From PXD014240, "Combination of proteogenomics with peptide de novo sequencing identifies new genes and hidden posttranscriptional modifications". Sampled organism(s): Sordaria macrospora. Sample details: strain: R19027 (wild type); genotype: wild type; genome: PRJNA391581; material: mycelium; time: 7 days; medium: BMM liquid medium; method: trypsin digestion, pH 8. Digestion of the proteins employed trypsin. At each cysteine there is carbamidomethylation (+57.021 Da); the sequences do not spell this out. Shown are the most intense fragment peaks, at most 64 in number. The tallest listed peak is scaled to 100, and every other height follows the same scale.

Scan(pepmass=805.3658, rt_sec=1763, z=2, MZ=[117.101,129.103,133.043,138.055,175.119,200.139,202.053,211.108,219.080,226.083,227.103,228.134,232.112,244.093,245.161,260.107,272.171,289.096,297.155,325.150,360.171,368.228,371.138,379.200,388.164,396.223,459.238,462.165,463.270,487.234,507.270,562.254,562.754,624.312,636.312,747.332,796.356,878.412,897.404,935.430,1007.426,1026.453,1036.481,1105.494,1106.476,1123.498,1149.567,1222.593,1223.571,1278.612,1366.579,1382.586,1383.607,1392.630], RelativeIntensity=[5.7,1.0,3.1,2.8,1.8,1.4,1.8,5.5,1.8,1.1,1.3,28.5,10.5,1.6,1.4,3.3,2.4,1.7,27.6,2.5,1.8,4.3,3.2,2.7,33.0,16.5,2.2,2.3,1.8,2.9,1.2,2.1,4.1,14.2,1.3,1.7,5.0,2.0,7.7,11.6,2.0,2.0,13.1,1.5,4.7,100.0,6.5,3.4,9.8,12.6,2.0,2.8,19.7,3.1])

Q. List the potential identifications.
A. {"VQCVPETGDSFQSR": "firm"}

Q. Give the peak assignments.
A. 175.119 y1, 624.312 y5, 796.356 y7, 897.404 y8, 1026.453 y9, 1123.498 y10, 562.254 y10++, 1382.586 y12, 228.134 b2, 388.164 b3, 487.234 b4, 1105.494 y10-H2O, 1106.476 y10-NH3, 211.108 b2-NH3, 371.138 b3-NH3, 200.139 a2, 360.171 a3, 459.238 a4, 227.103 internal-PE, 232.112 internal-CV-CO, 260.107 internal-CV, 289.096 internal-QC, 133.043 imm C(cam)
Likely also present: AM(ox)NELTGGNAEQFGR, 2+, precursor 805.87. Ions: 219.080 b2, 462.165 b4, 507.270 y4, 636.312 y5, 878.412 y8, 935.430 y9, 1036.481 y10, 1149.567 y11, 1278.612 y12